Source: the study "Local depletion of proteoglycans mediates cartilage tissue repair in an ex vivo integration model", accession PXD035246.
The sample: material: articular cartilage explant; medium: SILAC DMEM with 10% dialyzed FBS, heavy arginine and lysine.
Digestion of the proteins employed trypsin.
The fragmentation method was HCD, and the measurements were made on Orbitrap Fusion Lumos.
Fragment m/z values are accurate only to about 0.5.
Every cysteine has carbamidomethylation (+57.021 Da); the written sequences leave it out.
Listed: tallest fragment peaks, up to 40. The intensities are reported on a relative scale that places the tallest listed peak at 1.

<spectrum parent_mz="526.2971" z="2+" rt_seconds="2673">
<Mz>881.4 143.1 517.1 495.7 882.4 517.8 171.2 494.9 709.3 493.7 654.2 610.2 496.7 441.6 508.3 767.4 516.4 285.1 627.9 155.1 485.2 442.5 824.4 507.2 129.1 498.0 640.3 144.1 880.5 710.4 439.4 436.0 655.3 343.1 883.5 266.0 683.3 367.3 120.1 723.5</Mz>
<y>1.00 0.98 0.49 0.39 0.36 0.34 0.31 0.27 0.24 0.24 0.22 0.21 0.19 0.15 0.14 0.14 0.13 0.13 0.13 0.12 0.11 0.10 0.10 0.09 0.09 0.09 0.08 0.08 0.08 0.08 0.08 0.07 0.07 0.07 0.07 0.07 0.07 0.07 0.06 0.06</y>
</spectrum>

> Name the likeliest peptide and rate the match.
GLGDVDQLVK[Label:13C(6)15N(2)]
Estimated probability: 99%

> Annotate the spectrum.
mz,ion
155.1,y1+ +K[Label:13C(6)15N(2)]
367.3,y3+ +LV
610.2,y5+ +DQ
709.3,y6+ +V
824.4,y7+ +D
881.4,y8+ +G
498.0,y9++ +L
171.2,b2+ +GL
343.1,b4+ +GD
880.5,b9-NH3+
143.1,a2+
517.1,parent-H2O++
710.4,y6+ isotope
882.4,y8+ isotope

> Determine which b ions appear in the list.
b2 and b4.

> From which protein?
Lipoprotein lipase (LPL, P49923), residues 259 to 268; the same sequence is also encoded elsewhere (other genes: 19).

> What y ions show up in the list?
y1, y3, y5, y6, y7, y8 and y9.